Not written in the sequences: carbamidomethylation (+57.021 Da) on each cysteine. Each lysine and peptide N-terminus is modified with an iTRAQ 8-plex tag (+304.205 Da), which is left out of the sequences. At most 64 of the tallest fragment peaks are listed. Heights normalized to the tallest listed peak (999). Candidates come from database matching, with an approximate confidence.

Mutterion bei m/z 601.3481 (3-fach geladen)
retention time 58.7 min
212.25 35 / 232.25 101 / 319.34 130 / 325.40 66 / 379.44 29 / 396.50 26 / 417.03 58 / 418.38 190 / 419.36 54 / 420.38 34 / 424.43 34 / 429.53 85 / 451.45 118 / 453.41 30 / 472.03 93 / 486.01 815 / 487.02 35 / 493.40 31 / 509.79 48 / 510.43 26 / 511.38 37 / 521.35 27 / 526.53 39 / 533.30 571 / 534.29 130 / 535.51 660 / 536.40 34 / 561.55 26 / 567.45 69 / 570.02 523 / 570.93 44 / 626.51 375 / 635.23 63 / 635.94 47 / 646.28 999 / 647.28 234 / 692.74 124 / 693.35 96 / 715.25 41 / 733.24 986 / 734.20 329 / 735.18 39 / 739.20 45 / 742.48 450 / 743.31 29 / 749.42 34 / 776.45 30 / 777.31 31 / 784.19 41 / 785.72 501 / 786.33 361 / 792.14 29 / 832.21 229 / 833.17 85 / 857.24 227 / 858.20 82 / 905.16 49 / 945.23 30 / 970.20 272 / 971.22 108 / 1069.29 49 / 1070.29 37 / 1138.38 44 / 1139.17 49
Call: DILPNLVSLDVSGR, 0.99
Modifications: only the fixed ones; Theoretical neutral mass: 1801.0252 Da; Precursor error: -1.5 ppm; Share of listed intensity explained: 73%; Bond coverage: 6 of 13; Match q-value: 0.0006; Observed mass: 1801.022 Da; Order taken from the database: D1-N5, S8-D10, G13-R14
Ion assignments: 232.25 [y2], 319.34 [y3], 418.38 [y4], 733.24 [y7], 832.21 [y8], 857.24 [b5], 429.53 [b5++], 486.01 [b6++], 535.51 [b7++], 692.74 [b10++], 742.48 [b11++], 785.72 [b12++], 533.30 [y5 or b2], 570.02 [b8-H2O++ or y11-H2O++], 626.51 [b9-H2O++ or y12-H2O++], 646.28 [y6 or b3], 419.36 [y4 M+1], 734.20 [y7 M+1], 833.17 [y8 M+1], 858.20 [b5 M+1]

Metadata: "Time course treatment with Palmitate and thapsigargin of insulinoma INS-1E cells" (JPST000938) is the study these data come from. The specimen is from Rattus rattus. Sample conditions: material: INS-1E insulinoma cells; strain: INS-1E. Cleaved with trypsin. Note that the data were acquired on LTQ Orbitrap Velos with CID fragmentation. Expect fragment mass errors of up to 0.5 m/z.